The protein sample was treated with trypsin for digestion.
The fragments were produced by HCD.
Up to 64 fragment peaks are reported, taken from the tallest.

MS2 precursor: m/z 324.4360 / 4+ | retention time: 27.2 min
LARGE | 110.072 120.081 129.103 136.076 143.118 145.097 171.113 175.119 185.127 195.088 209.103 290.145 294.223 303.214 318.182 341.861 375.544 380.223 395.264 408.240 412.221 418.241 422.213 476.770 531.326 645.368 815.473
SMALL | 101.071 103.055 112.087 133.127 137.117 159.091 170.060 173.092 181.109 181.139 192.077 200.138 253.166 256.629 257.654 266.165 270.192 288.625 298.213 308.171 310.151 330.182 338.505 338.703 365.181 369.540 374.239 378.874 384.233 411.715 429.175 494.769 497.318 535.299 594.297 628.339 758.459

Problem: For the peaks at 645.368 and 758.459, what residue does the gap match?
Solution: Delta = 113.091; match: leucine or isoleucine (L/I) (residue mass 113.084).

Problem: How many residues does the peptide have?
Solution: The peptide has 12 residues.

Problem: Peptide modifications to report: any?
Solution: No modification to report.

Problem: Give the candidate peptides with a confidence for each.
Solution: GLTAHGINIKDR, probability 0.99

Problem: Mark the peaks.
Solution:
* 110.07 = imm. H
* 112.09 = imm. R-NH3
* 143.12 = a2
* 145.10 = int(TA-CO)
* 171.11 = b2
* 173.09 = int(TA)
* 175.12 = y1
* 181.11 = int(AH-CO)
* 195.09 = int(HG)
* 209.10 = int(AH)
* 257.65 = y4-NH3 2+
* 266.17 = y4 2+
* 290.15 = y2
* 308.17 = int(HGI)
* 310.15 = int(TAH)
* 318.18 = y8 3+
* 341.86 = y9 3+
* 375.54 = y10 3+
* 408.24 = y7 2+
* 418.24 = y3
* 422.21 = int(HGIN)
* 476.77 = y8 2+
* 531.33 = y4
* 628.34 = y5-NH3
* 645.37 = y5
* 758.46 = y6
* 815.47 = y7

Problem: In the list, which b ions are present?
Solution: b2.

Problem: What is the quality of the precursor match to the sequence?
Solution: -0.3 ppm, based on a calculated m/z of 324.4361.